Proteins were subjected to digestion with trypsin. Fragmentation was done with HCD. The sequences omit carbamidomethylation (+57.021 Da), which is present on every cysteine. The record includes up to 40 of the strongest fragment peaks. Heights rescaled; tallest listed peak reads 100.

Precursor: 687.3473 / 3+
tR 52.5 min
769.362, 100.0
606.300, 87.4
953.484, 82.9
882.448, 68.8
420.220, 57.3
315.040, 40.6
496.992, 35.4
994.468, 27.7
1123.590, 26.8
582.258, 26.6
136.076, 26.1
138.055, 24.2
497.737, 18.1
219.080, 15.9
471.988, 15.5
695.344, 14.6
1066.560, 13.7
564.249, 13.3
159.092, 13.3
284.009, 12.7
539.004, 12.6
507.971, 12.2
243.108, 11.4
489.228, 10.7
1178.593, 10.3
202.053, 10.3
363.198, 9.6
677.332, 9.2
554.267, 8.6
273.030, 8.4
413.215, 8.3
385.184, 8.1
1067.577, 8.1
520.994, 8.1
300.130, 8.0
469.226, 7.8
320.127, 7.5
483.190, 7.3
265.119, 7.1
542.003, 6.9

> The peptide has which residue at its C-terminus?
Arginine (R).

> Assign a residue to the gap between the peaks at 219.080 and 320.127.
For a gap of 101.047, the match is threonine (T), with residue mass 101.048.

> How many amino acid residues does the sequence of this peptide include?
It contains 18 residues.

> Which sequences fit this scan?
AM(+15.99)TYVINQGLALYWGTSR
Confidence: 99%

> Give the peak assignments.
136.076 is imm Y; 159.092 is imm W; 219.080 is b2; 243.108 is internal NQ; 265.119 is internal TY; 300.130 is internal NQG; 320.127 is b3; 363.198 is y3; 385.184 is y6++; 413.215 is internal INQG; 420.220 is y4; 483.190 is b4; 554.267 is a5; 564.249 is b5-H2O; 582.258 is b5; 606.300 is y5; 677.332 is b6-H2O; 695.344 is b6; 769.362 is y6; 882.448 is y7; 953.484 is y8; 994.468 is b9; 1066.560 is y9; 1123.590 is y10; 1178.593 is b11

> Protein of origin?
Voltage-gated potassium channel subunit beta-3 (KCNAB3, O43448), residues 213 to 230.

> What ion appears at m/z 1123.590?
m/z 1123.590 is identified as y10, representing the last 10 residues (GLALYWGTSR), charge 1+.

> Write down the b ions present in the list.
b2, b3, b4, b5, b6, b9 and b11.